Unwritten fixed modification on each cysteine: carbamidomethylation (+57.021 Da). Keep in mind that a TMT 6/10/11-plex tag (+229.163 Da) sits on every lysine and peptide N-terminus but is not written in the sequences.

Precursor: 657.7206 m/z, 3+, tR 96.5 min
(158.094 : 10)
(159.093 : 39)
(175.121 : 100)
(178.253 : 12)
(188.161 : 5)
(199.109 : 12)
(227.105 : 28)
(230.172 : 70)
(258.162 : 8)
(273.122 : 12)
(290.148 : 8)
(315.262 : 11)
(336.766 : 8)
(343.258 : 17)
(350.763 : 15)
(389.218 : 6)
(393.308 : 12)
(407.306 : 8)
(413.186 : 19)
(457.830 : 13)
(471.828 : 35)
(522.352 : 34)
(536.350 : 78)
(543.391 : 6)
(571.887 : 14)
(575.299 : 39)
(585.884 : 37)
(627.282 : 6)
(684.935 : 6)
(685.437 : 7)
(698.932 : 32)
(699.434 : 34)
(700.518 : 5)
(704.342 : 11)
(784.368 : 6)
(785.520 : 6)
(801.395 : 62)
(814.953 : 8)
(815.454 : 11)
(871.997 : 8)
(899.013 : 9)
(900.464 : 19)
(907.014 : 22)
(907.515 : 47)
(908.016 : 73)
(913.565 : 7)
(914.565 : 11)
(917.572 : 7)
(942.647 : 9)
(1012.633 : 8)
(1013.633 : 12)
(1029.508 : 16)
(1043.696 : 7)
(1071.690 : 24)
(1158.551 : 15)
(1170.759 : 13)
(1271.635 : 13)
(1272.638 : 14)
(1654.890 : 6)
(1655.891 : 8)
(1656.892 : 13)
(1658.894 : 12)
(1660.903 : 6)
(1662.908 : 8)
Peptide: LKLEEVPEWVDR [99%]
Modified residues: only the fixed ones
Chemical formula: C85[13C]8H149N19[15N]2O25
Monoisotopic mass: 1970.1243 Da
Error: +8.0 ppm
Intensity explained: 69%
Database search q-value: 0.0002
Protein's organism: Desulfitobacterium hafniense
Neutral mass: 1970.140 Da
Fragment assignments:
(158.094 : 10) y1-17
(159.093 : 39) W immonium
(175.121 : 100) y1
(178.253 : 12) n/a
(188.161 : 5) n/a
(199.109 : 12) internal PE-28
(227.105 : 28) internal PE
(230.172 : 70) cleaved tag
(258.162 : 8) n/a
(273.122 : 12) y2-17
(290.148 : 8) y2
(315.262 : 11) a1
(336.766 : 8) n/a
(343.258 : 17) b1
(350.763 : 15) b2^2
(389.218 : 6) y3
(393.308 : 12) n/a
(407.306 : 8) b3^2
(413.186 : 19) internal PEW
(457.830 : 13) n/a
(471.828 : 35) b4^2
(522.352 : 34) n/a
(536.350 : 78) b5^2
(543.391 : 6) n/a
(571.887 : 14) n/a
(575.299 : 39) y4
(585.884 : 37) b6^2
(627.282 : 6) internal PEWVD
(684.935 : 6) n/a
(685.437 : 7) n/a
(698.932 : 32) b8^2
(699.434 : 34) b8^2+i
(700.518 : 5) b2
(704.342 : 11) y5
(784.368 : 6) y6-17
(785.520 : 6) n/a
(801.395 : 62) y6
(814.953 : 8) y11^2
(815.454 : 11) y11^2+i
(871.997 : 8) n/a
(899.013 : 9) b11^2
(900.464 : 19) y7
(907.014 : 22) n/a
(907.515 : 47) n/a
(908.016 : 73) n/a
(913.565 : 7) n/a
(914.565 : 11) n/a
(917.572 : 7) n/a
(942.647 : 9) b4
(1012.633 : 8) n/a
(1013.633 : 12) n/a
(1029.508 : 16) y8
(1043.696 : 7) a5
(1071.690 : 24) b5
(1158.551 : 15) y9
(1170.759 : 13) b6
(1271.635 : 13) y10
(1272.638 : 14) y10+i
(1654.890 : 6) n/a
(1655.891 : 8) n/a
(1656.892 : 13) n/a
(1658.894 : 12) n/a
(1660.903 : 6) n/a
(1662.908 : 8) n/a

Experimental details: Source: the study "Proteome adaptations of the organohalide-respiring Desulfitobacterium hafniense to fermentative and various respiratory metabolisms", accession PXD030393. The material is from Desulfitobacterium hafniense DCB-2. Sample conditions: strain: DCB-2; material: cells; extract: OFF-Gel peptide fraction; fraction: 02. The peptides result from digestion with trypsin. Setup: Orbitrap Fusion Lumos, HCD.